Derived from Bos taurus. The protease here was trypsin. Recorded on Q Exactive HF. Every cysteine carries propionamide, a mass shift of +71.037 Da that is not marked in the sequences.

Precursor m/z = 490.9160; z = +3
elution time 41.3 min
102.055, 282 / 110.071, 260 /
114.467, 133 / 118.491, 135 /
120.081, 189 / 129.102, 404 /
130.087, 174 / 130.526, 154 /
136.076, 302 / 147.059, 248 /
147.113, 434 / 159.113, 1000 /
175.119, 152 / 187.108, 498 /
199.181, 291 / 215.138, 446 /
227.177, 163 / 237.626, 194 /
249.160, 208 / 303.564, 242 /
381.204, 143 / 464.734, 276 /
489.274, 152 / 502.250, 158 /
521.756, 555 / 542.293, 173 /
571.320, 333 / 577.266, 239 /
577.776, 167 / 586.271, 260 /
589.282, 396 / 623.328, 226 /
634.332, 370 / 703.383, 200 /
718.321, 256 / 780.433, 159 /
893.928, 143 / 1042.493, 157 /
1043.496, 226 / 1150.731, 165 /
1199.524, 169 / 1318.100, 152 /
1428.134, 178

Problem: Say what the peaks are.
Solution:
102.06	imm(E)
110.07	imm(H)
136.08	imm(Y)
159.11	a2
175.12	y1
187.11	b2
464.73	y7 2+
521.76	y9 2+
577.27	y10-H2O 2+
577.78	y10-NH3 2+
586.27	y10 2+
589.28	y4
718.32	y5
1042.49	y9

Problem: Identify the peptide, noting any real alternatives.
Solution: SVIEGGPLEHNYR
Assignment confidence: 99%

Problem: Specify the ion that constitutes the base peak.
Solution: Ion a2 is the peak at m/z 159.113: the first 2 residues (SV), charge 1+, minus CO.

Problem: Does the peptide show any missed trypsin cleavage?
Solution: Missed cleavages: none.

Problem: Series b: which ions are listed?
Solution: b2.

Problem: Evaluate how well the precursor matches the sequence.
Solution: The calculated m/z equals 490.9160; accordingly, the error equals -0.1 ppm.